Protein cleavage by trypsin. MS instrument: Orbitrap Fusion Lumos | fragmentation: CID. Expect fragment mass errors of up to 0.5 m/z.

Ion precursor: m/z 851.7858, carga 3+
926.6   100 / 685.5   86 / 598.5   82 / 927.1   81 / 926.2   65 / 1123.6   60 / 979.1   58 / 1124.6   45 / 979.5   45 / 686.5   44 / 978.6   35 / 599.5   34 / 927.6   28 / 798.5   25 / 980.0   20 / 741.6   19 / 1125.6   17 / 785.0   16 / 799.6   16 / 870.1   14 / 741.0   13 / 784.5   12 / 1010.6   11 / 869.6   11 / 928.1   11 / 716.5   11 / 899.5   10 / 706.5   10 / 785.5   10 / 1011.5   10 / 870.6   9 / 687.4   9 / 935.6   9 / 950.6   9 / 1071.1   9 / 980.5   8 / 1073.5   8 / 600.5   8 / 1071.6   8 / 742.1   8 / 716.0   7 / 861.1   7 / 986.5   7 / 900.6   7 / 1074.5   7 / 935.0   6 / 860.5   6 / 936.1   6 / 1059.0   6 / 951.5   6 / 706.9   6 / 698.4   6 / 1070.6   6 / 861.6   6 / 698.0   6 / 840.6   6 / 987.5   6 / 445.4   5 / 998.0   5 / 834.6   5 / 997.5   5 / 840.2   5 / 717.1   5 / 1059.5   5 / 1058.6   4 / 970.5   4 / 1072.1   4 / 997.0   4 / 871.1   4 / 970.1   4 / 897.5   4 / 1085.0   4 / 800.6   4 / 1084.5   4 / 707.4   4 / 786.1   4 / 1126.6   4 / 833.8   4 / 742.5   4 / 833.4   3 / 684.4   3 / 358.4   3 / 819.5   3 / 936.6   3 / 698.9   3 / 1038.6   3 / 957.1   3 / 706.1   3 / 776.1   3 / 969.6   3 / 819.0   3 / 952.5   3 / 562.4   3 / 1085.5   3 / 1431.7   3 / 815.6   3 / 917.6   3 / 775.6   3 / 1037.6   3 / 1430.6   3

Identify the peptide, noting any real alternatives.
(tmt)-LFEYDLLPFLSSTISPYYR
Probability correct: 0.99

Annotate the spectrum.
* 598.5 = y4
* 599.5 = y4 isotope
* 685.5 = y5
* 686.5 = y5 isotope
* 716.0 = y12^2+
* 741.0 = b10^2+
* 784.5 = b11^2+
* 798.5 = y6
* 799.6 = y6 isotope
* 869.6 = b13-H2O^2+ or a5
* 897.5 = b5
* 899.5 = y7
* 900.6 = y7 isotope
* 926.2 = b14-H2O^2+
* 978.6 = b15^2+
* 986.5 = y8
* 1010.6 = b6
* 1073.5 = y9
* 1074.5 = y9 isotope
* 1123.6 = b7
* 1124.6 = b7 isotope